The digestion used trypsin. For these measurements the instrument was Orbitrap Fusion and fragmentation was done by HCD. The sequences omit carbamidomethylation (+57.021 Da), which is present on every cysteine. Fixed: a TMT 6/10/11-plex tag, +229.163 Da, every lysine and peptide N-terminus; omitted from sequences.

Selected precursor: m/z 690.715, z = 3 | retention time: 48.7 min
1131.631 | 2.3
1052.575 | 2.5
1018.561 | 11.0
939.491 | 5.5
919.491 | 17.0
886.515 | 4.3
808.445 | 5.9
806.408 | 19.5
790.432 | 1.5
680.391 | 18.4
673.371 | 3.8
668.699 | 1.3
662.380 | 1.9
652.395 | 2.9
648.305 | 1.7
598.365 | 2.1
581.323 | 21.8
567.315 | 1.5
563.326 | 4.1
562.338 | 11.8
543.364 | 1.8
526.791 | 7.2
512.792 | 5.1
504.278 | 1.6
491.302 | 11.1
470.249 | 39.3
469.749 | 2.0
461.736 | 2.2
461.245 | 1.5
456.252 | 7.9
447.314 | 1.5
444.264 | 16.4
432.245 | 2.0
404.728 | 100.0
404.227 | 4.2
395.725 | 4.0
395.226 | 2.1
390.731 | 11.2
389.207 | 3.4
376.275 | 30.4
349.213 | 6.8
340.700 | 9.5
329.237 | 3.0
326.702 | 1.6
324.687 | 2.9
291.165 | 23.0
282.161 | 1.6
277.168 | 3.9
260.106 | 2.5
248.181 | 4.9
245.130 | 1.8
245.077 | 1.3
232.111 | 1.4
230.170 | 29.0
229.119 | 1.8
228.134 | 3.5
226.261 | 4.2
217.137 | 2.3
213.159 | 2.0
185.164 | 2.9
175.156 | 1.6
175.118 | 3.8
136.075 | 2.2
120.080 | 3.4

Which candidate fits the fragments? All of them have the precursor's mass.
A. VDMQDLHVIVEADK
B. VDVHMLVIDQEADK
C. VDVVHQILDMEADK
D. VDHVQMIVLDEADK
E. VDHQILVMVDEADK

D. Ion matches (b and y): 7 for A, 8 for B, 6 for C, 18 for D and 9 for E.

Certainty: 99%
Matched peaks: {"int. IV-CO": 185.164, "int. IV": 213.159, "int. MI-CO": 217.137, "int. VQ": 228.134, "int. LD": 229.119, "cleaved tag": 230.170, "int. QM-CO": 232.111, "int. DE": 245.077, "int. MI": 245.130, "int. QM": 260.106, "b3-H2O++": 282.161, "b3++": 291.165, "b1": 329.237, "b4++": 340.700, "y1": 376.275, "b5-H2O++": 395.725, "b5++": 404.728, "b2": 444.264, "b6-H2O++": 461.245, "b6-NH3++": 461.736, "b6++": 470.249, "y2": 491.302, "b7++": 526.791, "y3": 562.338, "b8-H2O++": 567.315, "b3": 581.323, "a4": 652.395, "b4-H2O": 662.380, "y4-H2O": 673.371, "b4": 680.391, "y5": 806.408, "b5": 808.445, "y6": 919.491, "b6": 939.491, "y7": 1018.561, "b7": 1052.575}